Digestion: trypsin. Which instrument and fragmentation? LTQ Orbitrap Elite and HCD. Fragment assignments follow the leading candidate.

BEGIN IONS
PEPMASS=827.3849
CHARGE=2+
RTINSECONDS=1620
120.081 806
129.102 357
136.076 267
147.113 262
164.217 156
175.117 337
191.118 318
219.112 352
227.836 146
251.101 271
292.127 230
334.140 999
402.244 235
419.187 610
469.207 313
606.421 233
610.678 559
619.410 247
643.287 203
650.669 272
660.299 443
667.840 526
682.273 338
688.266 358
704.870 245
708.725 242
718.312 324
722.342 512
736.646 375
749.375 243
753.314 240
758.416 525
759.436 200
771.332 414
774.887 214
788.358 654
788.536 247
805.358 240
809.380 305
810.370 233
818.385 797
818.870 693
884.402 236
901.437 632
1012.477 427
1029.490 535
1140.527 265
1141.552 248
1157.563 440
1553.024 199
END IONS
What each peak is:
120.081 imm F
129.102 y1-H2O
136.076 imm Y
147.113 y1
191.118 a2
219.112 b2
292.127 internal YQ
334.140 b3
643.287 y5-NH3
660.299 y5
753.314 b6
771.332 y6-NH3
788.358 y6
818.385 precursor-H2O++
818.870 precursor-NH3++
901.437 y7
1012.477 y8-NH3
1029.490 y8
1140.527 y9-NH3
1141.552 b9
1157.563 y9
Peptide: FADYQQIQFNHDK (0.99)
Elemental formula: C75H104N20O23 | Mass error: -1.9 ppm | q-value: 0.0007 | Measured neutral mass: 1652.755 Da